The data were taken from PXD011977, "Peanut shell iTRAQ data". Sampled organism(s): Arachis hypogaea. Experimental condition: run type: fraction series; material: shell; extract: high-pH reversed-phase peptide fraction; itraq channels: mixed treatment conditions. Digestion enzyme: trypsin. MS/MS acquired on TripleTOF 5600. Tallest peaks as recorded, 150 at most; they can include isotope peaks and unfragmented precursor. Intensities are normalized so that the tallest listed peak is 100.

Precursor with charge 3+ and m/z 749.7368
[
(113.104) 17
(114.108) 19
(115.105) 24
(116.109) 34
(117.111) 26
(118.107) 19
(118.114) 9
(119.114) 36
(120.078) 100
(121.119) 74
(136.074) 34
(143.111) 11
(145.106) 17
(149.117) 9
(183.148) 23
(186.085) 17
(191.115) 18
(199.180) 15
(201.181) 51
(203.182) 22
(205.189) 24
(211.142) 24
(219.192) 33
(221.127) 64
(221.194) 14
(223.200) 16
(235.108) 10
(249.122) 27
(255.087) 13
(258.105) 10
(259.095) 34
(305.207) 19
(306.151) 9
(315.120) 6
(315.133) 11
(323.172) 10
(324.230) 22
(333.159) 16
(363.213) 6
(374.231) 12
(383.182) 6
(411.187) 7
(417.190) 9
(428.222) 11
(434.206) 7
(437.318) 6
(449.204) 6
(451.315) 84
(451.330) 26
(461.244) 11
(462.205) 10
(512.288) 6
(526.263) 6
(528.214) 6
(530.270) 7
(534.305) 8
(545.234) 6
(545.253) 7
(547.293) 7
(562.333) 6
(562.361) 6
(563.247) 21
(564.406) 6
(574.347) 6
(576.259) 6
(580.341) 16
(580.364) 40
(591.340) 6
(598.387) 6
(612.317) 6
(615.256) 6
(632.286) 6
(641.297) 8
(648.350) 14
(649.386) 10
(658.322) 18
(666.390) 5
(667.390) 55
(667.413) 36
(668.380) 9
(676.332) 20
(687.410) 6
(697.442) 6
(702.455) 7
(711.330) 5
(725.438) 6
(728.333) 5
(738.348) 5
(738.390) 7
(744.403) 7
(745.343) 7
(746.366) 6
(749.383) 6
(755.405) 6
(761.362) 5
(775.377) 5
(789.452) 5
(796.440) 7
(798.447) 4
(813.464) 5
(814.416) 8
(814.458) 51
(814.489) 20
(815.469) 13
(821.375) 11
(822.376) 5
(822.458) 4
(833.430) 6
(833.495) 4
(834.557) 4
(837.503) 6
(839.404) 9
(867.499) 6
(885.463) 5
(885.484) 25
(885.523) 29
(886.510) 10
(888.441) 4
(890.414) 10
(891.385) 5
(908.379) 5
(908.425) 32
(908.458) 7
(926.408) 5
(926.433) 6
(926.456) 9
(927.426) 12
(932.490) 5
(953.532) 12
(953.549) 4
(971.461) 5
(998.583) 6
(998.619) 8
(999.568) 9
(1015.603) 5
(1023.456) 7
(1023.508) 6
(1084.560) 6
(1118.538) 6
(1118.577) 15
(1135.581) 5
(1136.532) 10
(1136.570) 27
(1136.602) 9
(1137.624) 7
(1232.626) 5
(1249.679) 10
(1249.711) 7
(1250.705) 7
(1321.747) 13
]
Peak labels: 451.315 [y1] | 580.364 [y2] | 667.390 [y3] | 814.458 [y4] | 885.484 [y5] | 998.583 [y6] | 249.122 [b2] | 306.151 [b3] | 434.206 [b4] | 563.247 [b5] | 676.332 [b6] | 839.404 [b7] | 926.433 [b8] | 1136.570 [b10] | 562.361 [y2-H2O] | 649.386 [y3-H2O] | 796.440 [y4-H2O] | 867.499 [y5-H2O] | 545.234 [b5-H2O] | 658.322 [b6-H2O] | 821.375 [b7-H2O] | 908.425 [b8-H2O] | 1118.538 [b10-H2O] | 1232.626 [b11-NH3] | 221.127 [a2] | 315.133 [int(GQE)] | 324.230 [int(PLL)] | 333.159 [int(FGQ)] | 136.074 [imm. Y] | 113.104 [tag reporter] | 114.108 [tag reporter] | 115.105 [tag reporter] | 116.109 [tag reporter] | 117.111 [tag reporter] | 118.107 [tag reporter] | 118.114 [tag reporter] | 119.114 [tag reporter] | 121.119 [tag reporter] | 822.376 [b7-H2O+i]
Candidates, best first:
1. TFGQEIYSPLLLAFSEK(itraq8) (secure)
Modifications: an iTRAQ 8-plex tag on K17; Calculated mass: 2246.2141 Da; Bonds covered: 14 of 16; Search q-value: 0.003; Precursor neutral mass: 2246.189 Da; Order taken from the database: T1-F2, P9-L10